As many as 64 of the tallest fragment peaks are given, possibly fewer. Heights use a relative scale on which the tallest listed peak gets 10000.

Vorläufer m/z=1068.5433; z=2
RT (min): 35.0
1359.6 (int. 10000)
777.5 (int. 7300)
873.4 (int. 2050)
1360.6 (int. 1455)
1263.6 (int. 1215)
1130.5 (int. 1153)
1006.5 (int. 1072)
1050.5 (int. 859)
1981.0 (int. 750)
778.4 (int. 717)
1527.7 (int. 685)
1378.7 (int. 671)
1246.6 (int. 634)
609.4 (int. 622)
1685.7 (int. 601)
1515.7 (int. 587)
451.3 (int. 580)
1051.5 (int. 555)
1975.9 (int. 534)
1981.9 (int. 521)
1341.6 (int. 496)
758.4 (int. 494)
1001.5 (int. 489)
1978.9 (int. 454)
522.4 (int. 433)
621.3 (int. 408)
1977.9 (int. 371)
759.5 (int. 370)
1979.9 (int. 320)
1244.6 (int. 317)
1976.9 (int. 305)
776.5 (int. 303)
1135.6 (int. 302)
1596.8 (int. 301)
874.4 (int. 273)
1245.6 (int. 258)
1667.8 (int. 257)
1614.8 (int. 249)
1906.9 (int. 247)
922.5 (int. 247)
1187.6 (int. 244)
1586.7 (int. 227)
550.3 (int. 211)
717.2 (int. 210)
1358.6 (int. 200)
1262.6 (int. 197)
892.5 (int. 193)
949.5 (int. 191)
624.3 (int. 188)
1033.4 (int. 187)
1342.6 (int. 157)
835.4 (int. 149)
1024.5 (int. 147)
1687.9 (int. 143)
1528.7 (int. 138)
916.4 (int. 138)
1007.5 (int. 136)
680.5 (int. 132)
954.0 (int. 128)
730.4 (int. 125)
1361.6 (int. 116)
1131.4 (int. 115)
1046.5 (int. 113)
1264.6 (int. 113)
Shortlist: {"(tmtpro)-GSTAHDQEGGDPASAK(tmtpro)": "99%"}
Mass error: -0.9 ppm
Intensity explained: 75%
Bonds covered: 13 of 15
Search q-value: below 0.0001
Protein's organism: Streptomyces formicae
Precursor neutral mass: 2135.072 Da
Fragment assignments:
y1 451.3
b3 550.3
y3 609.4
b4 621.3
y4 680.5
b5 758.4
y5 777.5
y5 13C 778.4
b6 873.4
y6 892.5
y7 949.5
b7 1001.5
y8 1006.5
y8 13C 1007.5
b8 1130.5
b8 13C 1131.4
y9 1135.6
b9 1187.6
b10 1244.6
y10-NH3 1246.6
y10 1263.6
y10 13C 1264.6
b11-H2O 1341.6
b11 1359.6
y11 1378.7
y12 1515.7
b13 1527.7
b13 13C 1528.7
b14-H2O 1596.8
b14 1614.8
b15-H2O 1667.8
b15 1685.7

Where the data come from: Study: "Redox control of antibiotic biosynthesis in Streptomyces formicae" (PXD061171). The material is from Streptomyces formicae. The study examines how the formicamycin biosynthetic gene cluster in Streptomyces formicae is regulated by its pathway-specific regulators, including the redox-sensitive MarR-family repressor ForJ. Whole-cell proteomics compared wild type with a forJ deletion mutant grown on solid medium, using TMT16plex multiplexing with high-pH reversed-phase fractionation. Peptides were produced with trypsin as the protease. These are CID spectra acquired on Orbitrap Eclipse. Fragment tolerance: 0.5 m/z.